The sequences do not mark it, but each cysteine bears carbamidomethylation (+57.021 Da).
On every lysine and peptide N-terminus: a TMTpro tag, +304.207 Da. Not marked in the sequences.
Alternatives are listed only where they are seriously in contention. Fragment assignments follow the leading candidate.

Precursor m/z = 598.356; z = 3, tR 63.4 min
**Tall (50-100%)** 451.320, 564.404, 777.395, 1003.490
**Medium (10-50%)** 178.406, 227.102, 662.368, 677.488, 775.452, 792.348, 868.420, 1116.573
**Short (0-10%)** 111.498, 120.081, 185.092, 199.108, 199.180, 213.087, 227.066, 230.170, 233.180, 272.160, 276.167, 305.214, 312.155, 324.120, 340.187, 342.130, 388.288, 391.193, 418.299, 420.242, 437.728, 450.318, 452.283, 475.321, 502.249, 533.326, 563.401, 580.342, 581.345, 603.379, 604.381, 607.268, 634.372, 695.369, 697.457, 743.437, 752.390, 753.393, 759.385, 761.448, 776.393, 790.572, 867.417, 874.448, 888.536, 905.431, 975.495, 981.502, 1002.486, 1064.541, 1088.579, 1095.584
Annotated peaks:
* 777.395 = b4
* 564.404 = y2
* 1003.490 = b6
* 451.320 = y1
* 662.368 = b3
* 227.102 = internal PE
* 677.488 = y3
* 1116.573 = b7
* 533.326 = b2
* 420.242 = b1
* 199.108 = internal PE-CO
* 975.495 = a6
* 790.572 = y4
* 759.385 = b4-H2O
* 305.214 = whole tag
* 340.187 = internal PEL
* 342.130 = internal EDP
* 1088.579 = a7
* 874.448 = b5
* 185.092 = internal DP-CO
* 634.372 = a3
* 213.087 = internal DP
* 324.120 = internal EDP-H2O
Hits:
#1 DIEDPELIIK (confident, 99%)
PTMs: only the fixed ones
Calculated monoisotopic mass: 1792.0479 Da
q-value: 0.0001
Species: Homo sapiens
Observed mass: 1792.046 Da
Residues whose order the peaks leave open: none

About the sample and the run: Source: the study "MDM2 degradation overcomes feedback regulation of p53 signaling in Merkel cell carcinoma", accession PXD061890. Source species: Homo sapiens. Enzyme used for proteolysis: trypsin. Note that the data were acquired on Orbitrap Fusion Lumos with HCD fragmentation.